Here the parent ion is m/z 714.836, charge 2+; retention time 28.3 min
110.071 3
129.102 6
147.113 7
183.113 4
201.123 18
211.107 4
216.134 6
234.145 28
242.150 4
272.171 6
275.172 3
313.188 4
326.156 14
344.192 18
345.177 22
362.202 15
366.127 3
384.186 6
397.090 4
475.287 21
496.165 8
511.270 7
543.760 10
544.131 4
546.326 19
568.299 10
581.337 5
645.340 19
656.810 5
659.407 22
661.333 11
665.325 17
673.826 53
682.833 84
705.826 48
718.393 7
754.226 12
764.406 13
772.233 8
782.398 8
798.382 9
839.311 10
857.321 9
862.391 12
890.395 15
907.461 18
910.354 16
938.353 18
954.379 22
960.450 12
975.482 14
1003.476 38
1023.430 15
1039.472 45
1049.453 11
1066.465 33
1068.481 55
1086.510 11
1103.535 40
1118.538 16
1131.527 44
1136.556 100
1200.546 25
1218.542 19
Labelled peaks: 147.113 y1 +K, 234.145 y2 +S, 362.202 y3 +Q, 475.287 y4 +I, 546.326 y5 +A, 659.407 y6 +L, 1200.546 y10, 366.127 b3 +EVD(na), 954.379 b8, 129.102 y1-H2O, 216.134 y2-H2O, 344.192 y3-H2O, 345.177 y3-NH3, 1136.556 y10-CH4SO, 211.107 b2-H2O, 1003.476 b9-CH4SO, 1049.453 b9-H2O, 1131.527 b10-CH4SO, 201.123 a2, 682.833 p-CH4SO^2+, 705.826 p-H2O^2+, 313.188 internal AIQ
Matches: {"EVDEQM(ox)LAIQSK and a sodium ion in place of a proton (+21.982 Da), position not fixed by the fragments": 0.90}
Precursor neutral mass: 1427.657 Da

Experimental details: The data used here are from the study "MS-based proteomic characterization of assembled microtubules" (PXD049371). The material is from Bos taurus. Microtubules pelleted, depolymerized, seeds removed; supernatant or tubulin stacked in NuPAGE gel, in-gel trypsin digestion; nanoLC C18 60 min gradient, Q Exactive HF MS/MS. Sample conditions: material: purified brain tubulin; treatment: none (purified tubulin). Digested with trypsin. Instrument: Q Exactive HF.